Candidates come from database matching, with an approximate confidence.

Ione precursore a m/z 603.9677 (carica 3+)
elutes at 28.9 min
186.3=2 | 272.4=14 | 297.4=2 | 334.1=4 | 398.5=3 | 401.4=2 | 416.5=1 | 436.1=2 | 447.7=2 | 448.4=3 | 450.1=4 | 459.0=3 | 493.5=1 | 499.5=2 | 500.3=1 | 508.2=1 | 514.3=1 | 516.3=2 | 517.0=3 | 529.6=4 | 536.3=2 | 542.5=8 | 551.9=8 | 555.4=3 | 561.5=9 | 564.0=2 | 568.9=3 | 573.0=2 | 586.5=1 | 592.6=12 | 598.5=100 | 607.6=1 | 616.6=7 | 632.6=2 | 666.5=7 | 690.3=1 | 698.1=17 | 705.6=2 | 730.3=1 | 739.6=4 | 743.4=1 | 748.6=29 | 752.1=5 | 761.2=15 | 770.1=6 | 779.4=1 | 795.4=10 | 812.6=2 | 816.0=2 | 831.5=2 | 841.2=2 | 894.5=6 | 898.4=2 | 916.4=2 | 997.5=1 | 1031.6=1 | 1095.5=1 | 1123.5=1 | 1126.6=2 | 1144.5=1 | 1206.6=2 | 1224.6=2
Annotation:
272.4  y2+
529.6  y4+
666.5  y5+
334.1  y5++
795.4  y6+
894.5  y7+
551.9  y9++
616.6  y10++
698.1  y11++
748.6  y12++
812.6  y13++
459.0  b8++
770.1  b13++
739.6  y12-H2O++
898.4  b8-H2O+
564.0  b10-H2O++
761.2  b13-H2O++
What it could be:
1) EGKTYEAHVEHKEPR | 99%
Chemical formula: C78H120N24O26; Monoisotopic mass: 1808.8806 Da; Share of listed intensity explained: 41%; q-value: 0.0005; From protein: Tripartite motif-containing protein 72 (TRIM72, A0A6J0UQD9); Precursor neutral mass: 1808.881 Da; Order not fixed by the main ion series: E1-G2, A7-H8, K12-E13, P14-R15

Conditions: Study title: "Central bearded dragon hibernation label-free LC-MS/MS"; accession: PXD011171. Taxon: Pogona vitticeps. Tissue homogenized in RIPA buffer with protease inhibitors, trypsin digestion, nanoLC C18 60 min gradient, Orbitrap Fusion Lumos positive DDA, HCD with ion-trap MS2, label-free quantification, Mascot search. The enzyme used for digestion was trypsin. Data acquired on Orbitrap Fusion Lumos. Fragment masses are of low resolution, good to about 0.5 m/z.